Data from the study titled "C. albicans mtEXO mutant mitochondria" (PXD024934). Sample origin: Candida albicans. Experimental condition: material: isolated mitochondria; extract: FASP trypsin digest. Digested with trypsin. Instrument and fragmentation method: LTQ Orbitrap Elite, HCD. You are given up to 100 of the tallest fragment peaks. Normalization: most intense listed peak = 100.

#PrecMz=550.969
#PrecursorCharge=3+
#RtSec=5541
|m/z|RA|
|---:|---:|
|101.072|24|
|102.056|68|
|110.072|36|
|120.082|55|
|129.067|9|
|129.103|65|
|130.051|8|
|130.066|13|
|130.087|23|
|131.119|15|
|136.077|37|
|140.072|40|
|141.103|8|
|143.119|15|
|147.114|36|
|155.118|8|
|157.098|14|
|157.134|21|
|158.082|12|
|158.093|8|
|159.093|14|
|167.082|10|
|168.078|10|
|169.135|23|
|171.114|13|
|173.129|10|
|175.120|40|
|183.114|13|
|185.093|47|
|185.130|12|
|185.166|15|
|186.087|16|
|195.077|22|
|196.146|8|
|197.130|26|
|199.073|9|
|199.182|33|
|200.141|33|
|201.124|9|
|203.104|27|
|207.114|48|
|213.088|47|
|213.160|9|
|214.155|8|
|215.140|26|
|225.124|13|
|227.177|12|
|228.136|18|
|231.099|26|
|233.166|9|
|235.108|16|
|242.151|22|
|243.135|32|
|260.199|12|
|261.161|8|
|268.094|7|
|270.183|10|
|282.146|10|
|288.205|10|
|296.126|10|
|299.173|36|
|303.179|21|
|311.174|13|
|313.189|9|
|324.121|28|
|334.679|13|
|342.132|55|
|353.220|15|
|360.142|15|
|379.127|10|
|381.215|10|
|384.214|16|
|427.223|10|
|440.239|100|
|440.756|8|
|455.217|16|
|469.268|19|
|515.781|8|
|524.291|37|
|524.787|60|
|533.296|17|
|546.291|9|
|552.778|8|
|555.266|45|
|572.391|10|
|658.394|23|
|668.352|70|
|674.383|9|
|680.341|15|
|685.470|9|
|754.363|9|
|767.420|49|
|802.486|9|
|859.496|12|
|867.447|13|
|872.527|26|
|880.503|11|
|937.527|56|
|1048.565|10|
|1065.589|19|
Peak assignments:
m/z 175.120: y1
m/z 303.179: y3
m/z 440.239: y4
m/z 555.266: y5
m/z 668.352: y6
m/z 334.679: y6^2+
m/z 767.420: y7
m/z 384.214: y7^2+
m/z 880.503: y8
m/z 440.756: y8^2+
m/z 937.527: y9
m/z 469.268: y9^2+
m/z 1065.589: y10
m/z 533.296: y10^2+
m/z 231.099: b2
m/z 360.142: b3
m/z 158.093: y1-17
m/z 1048.565: y10-17
m/z 524.291: y10-18^2+
m/z 524.787: y10-17^2+
m/z 213.088: b2-18
m/z 342.132: b3-18
m/z 455.217: b4-18
m/z 754.363: b7-17
m/z 867.447: b8-17
m/z 102.056: a1
m/z 203.104: a2
m/z 129.067: internal GA
m/z 143.119: internal GL-28
m/z 171.114: internal GL
m/z 185.166: internal LV-28
m/z 186.087: internal QG
m/z 199.182: internal LI-28
m/z 213.160: internal LV
m/z 214.155: internal IQ-28
m/z 215.140: internal EL-28
m/z 225.124: internal EL-18
m/z 227.177: internal LI
m/z 242.151: internal IQ
m/z 243.135: internal EL
m/z 270.183: internal GLV
m/z 299.173: internal IQG
m/z 101.072: Imm-Q
m/z 110.072: Imm-H
Top hit: ETELIQGLVLDHGAR
Assignment confidence: very strong, 99%
Modifications: none; Elemental formula: C71H119N21O24; Matched intensity: 55%; Protein's organism: Candida albicans; Order not shown by the fragments: E1-T2, G13-A14